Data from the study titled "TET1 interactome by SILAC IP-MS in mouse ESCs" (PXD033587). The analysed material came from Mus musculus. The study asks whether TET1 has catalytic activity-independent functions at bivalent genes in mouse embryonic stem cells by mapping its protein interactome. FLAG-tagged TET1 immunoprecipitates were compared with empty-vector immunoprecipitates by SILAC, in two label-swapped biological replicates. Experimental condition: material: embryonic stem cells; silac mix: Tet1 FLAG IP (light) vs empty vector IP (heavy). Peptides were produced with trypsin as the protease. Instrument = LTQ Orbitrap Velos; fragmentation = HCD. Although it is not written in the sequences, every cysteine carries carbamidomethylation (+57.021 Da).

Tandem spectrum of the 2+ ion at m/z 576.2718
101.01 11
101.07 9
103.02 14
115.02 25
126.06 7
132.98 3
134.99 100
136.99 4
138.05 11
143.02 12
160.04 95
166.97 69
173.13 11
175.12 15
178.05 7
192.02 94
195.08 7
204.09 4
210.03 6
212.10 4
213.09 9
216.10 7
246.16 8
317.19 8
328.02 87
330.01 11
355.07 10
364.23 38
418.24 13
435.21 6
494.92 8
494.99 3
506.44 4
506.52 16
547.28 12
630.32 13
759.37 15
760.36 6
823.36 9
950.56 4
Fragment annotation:
175.12 → y1
246.16 → y2
317.19 → y3
418.24 → y4
547.28 → y5
823.36 → y7
630.32 → y6-CH4SO
173.13 → a2
101.07 → imm. Q
Proposed peptides:
* LSQEM(ox)ETAAR [0.90]
Explained intensity: 12%; Cleavages seen: 6 of 9; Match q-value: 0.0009; Organism: Mus musculus